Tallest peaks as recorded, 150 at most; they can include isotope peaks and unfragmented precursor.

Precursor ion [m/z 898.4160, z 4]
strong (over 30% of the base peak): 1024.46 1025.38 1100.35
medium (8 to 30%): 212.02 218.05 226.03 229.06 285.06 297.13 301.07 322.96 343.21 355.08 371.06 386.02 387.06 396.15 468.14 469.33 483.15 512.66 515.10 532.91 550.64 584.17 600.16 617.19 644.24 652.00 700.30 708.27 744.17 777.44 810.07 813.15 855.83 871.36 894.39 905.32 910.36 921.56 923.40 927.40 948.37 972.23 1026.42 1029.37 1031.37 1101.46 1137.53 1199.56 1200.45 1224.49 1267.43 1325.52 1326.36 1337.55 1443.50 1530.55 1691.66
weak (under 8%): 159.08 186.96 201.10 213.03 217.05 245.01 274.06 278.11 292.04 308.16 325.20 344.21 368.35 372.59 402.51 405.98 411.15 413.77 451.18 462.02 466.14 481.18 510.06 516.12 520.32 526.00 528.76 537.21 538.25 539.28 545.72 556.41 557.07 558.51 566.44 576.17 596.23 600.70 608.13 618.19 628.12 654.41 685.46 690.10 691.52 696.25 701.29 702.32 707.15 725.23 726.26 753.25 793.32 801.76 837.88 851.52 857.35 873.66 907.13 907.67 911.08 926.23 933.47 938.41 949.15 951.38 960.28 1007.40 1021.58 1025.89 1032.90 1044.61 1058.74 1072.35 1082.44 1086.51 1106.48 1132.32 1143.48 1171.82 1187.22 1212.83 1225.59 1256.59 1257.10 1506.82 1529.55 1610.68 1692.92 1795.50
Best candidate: (cam)-HQC(cam)TC(cam)IDGAVGC(cam)IPLC(cam)PQELSLPNLGC(cam)PNPR
ID confidence: about even
Close rivals: H(cam)QC(cam)TC(cam)IDGAVGC(cam)IPLC(cam)PQELSLPNLGC(cam)PNPR [less likely]
Precursor neutral mass: 3589.635 Da
Peak identities (best match): 1024.46 y9 | 1100.35 b9 | 1025.38 y9 13C | 744.17 b5 | 700.30 y6 | 1101.46 b9 13C | 1031.37 y18++ | 1029.37 b8 | 515.10 b8++ | 1337.55 y12 | 483.15 y4 or b3 | 1691.66 y15 | 1137.53 y10 | 972.23 b7 | 600.16 b10++ | 1199.56 b10 | 322.96 b2 | 927.40 y8 | 1224.49 y11 | 386.02 y3 | 1200.45 b10 13C | 584.17 b4 | 910.36 y8-NH3 | 512.66 y9++ | 550.64 b9++ | 726.26 b5-H2O | 701.29 y6 13C | 857.35 b6 | 372.59 b5++ | 1007.40 y9-NH3 | 1529.55 b13 | 1256.59 b11 | 1082.44 b9-H2O | 1225.59 y11 13C

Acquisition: Enzyme: trypsin. The method of fragmentation was HCD. Fragment masses are of low resolution, good to about 0.5 m/z.